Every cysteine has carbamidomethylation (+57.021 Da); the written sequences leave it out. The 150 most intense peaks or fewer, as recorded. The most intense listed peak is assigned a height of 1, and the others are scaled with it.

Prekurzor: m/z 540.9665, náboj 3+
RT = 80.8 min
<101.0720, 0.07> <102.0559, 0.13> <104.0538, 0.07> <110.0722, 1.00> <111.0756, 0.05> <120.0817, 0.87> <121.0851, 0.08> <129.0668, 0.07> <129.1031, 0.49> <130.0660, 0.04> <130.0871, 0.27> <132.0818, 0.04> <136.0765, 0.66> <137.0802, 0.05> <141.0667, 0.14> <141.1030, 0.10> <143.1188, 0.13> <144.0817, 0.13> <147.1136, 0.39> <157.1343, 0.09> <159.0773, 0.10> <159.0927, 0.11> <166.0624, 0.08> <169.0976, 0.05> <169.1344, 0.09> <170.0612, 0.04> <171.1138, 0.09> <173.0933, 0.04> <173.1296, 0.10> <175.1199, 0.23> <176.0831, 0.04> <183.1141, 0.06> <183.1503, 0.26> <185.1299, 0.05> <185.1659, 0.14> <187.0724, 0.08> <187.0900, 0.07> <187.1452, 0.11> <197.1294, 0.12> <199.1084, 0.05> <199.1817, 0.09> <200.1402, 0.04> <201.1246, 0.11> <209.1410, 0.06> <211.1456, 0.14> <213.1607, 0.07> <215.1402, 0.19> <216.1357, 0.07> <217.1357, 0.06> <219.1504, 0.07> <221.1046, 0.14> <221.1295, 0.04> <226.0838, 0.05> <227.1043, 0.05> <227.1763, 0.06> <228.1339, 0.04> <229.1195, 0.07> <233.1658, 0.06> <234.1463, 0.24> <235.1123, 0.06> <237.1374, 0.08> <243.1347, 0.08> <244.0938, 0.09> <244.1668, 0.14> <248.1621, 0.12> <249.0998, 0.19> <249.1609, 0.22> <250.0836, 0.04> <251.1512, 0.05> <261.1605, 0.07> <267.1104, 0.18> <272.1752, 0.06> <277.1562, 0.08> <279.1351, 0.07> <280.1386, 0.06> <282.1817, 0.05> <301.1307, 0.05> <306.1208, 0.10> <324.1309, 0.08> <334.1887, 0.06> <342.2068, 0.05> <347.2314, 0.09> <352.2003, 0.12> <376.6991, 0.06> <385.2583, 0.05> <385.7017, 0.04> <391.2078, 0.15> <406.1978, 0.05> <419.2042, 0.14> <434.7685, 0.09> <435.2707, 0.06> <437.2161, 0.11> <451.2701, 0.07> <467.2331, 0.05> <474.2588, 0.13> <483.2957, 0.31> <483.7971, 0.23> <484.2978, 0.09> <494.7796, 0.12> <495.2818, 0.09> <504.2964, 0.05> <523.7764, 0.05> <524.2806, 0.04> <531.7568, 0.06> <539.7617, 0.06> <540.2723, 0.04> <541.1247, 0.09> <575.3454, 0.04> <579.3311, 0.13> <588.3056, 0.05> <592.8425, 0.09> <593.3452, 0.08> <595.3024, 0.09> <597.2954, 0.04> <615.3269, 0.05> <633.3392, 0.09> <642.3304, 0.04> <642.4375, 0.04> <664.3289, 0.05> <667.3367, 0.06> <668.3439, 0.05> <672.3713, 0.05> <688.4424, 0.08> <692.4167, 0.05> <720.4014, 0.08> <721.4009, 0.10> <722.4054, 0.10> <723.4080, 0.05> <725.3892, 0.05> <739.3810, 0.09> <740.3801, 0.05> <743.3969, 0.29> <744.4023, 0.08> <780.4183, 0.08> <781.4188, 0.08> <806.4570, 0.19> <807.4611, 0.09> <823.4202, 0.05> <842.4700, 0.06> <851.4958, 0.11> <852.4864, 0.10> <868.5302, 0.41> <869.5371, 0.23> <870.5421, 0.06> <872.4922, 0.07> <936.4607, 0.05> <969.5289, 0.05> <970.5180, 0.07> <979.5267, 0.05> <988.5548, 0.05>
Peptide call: EHGIPVHYLEVLSK (0.99)
Share of listed intensity explained: 35%
Protein match: Pyrimidine-specific carbamoyl phosphate synthase-aspartate carbamoyl transferase (URA2, A0A1D8PTD1)
Residues: 1407-1420
Taxon: Candida albicans
Measured neutral mass: 1619.878 Da
Order taken from the database: E1-H2, P5-V6
Ion assignments: a1 at 102.0559, immonium H at 110.0722, immonium H isotope at 111.0756, y1-H2O at 129.1031, y1-NH3 at 130.0871, immonium Y at 136.0765, immonium Y isotope at 137.0802, y1 at 147.1136, y4-NH3++ at 215.1402, y2-H2O at 216.1357, y2 at 234.1463, b2-H2O at 249.0998, b2 at 267.1104, b3-H2O at 306.1208, b3 at 324.1309, int. PVH at 334.1887, int. LEV at 342.2068, y3 at 347.2314, b7-H2O++ at 376.6991, b7++ at 385.7017, int. YLE at 406.1978, b4-H2O at 419.2042, b4 at 437.2161, b8++ at 467.2331, y8++ at 494.7796, y8++ isotope at 495.2818, b9++ at 523.7764, b9++ isotope at 524.2806, y5 at 575.3454, b10++ at 588.3056, y10++ at 592.8425, y10++ isotope at 593.3452, b6-H2O at 615.3269, b6 at 633.3392, int. PVHYLE at 739.3810, int. PVHYLE isotope at 740.3801, y7 at 851.4958, y8 at 988.5548

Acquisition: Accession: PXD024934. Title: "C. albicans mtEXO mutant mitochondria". Organism(s): Candida albicans. Cleaved with trypsin. Instrument: LTQ Orbitrap Elite (fragmentation by HCD).